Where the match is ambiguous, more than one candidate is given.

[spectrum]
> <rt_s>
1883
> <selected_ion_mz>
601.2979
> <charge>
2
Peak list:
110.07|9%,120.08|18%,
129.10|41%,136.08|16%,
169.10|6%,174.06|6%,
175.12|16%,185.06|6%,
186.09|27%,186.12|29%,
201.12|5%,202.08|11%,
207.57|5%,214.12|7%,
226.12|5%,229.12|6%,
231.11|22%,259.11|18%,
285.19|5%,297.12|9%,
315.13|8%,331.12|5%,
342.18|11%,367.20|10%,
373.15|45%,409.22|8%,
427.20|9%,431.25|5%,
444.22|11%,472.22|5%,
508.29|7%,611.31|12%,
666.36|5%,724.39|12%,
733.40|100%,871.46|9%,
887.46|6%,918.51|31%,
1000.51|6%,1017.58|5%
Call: SNEFLTTYAR (prob. 0.99)
Modified residues: none | Formula: C53H80N14O18 | Precursor mass error: +3.1 ppm | Observed mass: 1200.581 Da
Peak labels: imm(F) 120.08; imm(Y) 136.08; y1 175.12; y5 611.31; y6 724.39; b2 202.08; y7 871.46; y3 409.22; y8 1000.51; b2-NH3 185.06; b3 331.12

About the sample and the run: For digestion, trypsin was used. MS instrument: Q Exactive | fragmentation: HCD.